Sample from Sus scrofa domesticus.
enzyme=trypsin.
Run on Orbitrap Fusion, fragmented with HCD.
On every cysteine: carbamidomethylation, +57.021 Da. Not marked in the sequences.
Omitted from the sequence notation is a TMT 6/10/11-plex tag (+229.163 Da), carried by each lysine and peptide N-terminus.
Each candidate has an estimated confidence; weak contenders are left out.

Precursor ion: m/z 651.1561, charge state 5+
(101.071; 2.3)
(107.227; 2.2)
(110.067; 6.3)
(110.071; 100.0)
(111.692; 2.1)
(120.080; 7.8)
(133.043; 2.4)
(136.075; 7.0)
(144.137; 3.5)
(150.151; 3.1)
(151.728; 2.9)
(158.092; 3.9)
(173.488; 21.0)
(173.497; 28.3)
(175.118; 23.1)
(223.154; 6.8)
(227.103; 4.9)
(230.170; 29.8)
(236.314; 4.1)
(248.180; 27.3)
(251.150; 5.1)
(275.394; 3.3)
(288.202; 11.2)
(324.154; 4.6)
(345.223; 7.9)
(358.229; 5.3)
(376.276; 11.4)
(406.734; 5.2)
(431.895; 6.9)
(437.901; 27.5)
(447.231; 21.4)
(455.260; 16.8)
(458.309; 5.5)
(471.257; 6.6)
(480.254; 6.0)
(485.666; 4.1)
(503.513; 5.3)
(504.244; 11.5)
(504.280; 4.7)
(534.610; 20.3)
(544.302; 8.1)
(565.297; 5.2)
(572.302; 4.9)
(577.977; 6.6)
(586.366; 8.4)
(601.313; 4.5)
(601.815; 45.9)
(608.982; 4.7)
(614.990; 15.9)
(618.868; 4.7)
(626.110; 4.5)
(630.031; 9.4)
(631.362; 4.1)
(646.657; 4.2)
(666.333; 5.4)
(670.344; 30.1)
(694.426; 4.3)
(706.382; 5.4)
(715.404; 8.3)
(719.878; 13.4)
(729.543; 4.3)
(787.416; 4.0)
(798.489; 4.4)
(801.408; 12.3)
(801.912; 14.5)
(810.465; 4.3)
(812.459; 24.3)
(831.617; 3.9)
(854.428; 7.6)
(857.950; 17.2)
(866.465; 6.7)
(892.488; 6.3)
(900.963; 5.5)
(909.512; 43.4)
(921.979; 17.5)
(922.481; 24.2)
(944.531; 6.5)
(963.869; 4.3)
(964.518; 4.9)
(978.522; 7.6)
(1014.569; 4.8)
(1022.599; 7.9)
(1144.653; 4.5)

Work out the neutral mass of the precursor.
Multiplying (m/z − 1.00728) by 5 gives a neutral mass of 3250.744 Da.

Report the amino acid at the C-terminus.
Arginine (R).

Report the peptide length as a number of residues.
Peptide length = 24 residues.

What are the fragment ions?
y1 +R (175.118), y3 +AV (345.223), y4 +L (458.309), y5 +Q (586.366), y6 +E (715.404), y7 +P (812.459), y7++ (406.734), y8 +P (909.512), y8++ (455.260), y9 +L (1022.599), b3 +GCG (504.244), b6++ +PEK (544.302), b7++ +D (601.815), b8++ +H (670.344), b8+++ (447.231), b9++ +V (719.878), b9+++ (480.254), b10++ +Y (801.408), b10+++ (534.610), b11++ +L (857.950), b11+++ (572.302), b12++ +Q (921.979), b12+++ (614.990), b13++ +L (978.522), y1-NH3 (158.092), y8-NH3 (892.488), internal LH-CO (223.154), internal PE (227.103), internal LH (251.150), internal PPE (324.154), internal VYLQ (504.280), internal PPEQL (565.297), immonium Q (101.071), immonium H (110.071), immonium C(cam) (133.043), immonium Y (136.075), whole tag (230.170), b10++ 13C (801.912), b12++ 13C (922.481)

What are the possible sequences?
1. GCGPEKDHVYLQLHHLPPEQLAVR, 99%